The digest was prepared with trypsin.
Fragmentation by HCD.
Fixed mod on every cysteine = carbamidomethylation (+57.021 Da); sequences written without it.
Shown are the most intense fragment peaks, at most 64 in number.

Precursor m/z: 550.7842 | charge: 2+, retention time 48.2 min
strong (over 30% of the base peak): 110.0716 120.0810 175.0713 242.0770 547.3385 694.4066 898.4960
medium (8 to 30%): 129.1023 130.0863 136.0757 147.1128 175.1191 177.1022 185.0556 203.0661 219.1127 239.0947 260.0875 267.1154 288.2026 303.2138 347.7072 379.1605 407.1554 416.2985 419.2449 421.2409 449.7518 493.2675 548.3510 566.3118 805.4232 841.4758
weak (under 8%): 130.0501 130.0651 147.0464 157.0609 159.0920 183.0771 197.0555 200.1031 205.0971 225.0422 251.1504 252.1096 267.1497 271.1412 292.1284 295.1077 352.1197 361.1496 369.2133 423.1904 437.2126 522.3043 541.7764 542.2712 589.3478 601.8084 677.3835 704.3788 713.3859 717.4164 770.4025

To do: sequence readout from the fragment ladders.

The precursor ion (m/z 550.7842, charge 2+) has a neutral mass of 1099.554 Da.

y ladder from the C-terminus, baseline water + proton = 19.018:
y1 147.1128: +128.0950 = K
y2 303.2138: +156.1010 = R
y3 416.2985: +113.0847 = L/I
y4 547.3385: +131.0400 = M
y5 694.4066: +147.0681 = F
y6 841.4758: +147.0692 = F
y7 898.4960: +57.0202 = G
From the last y ion to the intact peptide (MH+): 202.07 = a mass that would fit A + M, or D + S

b series (read from the N-terminus; start 1.007, a proton):
b2 203.0661: +202.0588 = a mass that would fit A + M, or D + S
b3 260.0875: +57.0214 = G
b4 407.1554: +147.0679 = F

These steps get as far as (202.0588 Da)GFFMLRK, leaving the gaps open. L stands for leucine or isoleucine, which have the same mass.

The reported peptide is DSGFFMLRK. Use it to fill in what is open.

- DS: calculated 202.059, observed 202.0588
The whole peptide comes to 1099.548 Da, against 1099.554 measured.

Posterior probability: 99%
Fragment assignments: 120.0810 (imm. F), 694.4066 (y5), 547.3385 (y4), 242.0770 (b3-18), 175.0713 (a2), 898.4960 (y7), 449.7518 (y7^2), 260.0875 (b3), 493.2675 (y8^2), 841.4758 (y6), 185.0556 (b2-18), 416.2985 (y3), 177.1022 (int. GF-28), 203.0661 (b2), 421.2409 (y6^2), 379.1605 (a4), 147.1128 (y1), 129.1023 (y1-18), 303.2138 (y2), 347.7072 (y5^2), 130.0863 (y1-17), 407.1554 (b4), 541.7764 (prec-18^2), 677.3835 (y5-17), 542.2712 (prec-17^2), 205.0971 (int. GF), 292.1284 (int. SGF)